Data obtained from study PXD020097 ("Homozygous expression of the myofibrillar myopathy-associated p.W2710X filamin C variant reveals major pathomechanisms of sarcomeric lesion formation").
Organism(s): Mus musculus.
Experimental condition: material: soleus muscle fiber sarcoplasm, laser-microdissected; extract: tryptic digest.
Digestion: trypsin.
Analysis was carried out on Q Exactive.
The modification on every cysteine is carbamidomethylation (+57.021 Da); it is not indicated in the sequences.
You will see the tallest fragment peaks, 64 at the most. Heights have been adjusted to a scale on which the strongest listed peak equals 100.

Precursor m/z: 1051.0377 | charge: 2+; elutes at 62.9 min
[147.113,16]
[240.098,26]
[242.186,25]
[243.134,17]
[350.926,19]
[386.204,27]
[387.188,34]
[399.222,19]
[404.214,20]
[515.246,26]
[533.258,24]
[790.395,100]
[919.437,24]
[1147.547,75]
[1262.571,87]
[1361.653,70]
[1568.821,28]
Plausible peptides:
- IKLEQQVDDLEGSLEQEK, probability 0.99
Formula: C89H149N23O35 | Monoisotopic mass: 2100.0586 Da | Precursor error: +1.0 ppm | Share of listed intensity explained: 90% | Bond coverage: 9 of 17 | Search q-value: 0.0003 | Measured neutral mass: 2100.061 Da
Fragment ions: 147.113 [y1]; 242.186 [b2]; 243.134 [internal-LE]; 386.204 [y3-18]; 387.188 [y3-17]; 404.214 [y3]; 515.246 [y4-18]; 533.258 [y4]; 790.395 [y7]; 919.437 [y8]; 1147.547 [y10]; 1262.571 [y11]; 1361.653 [y12]; 1568.821 [b14]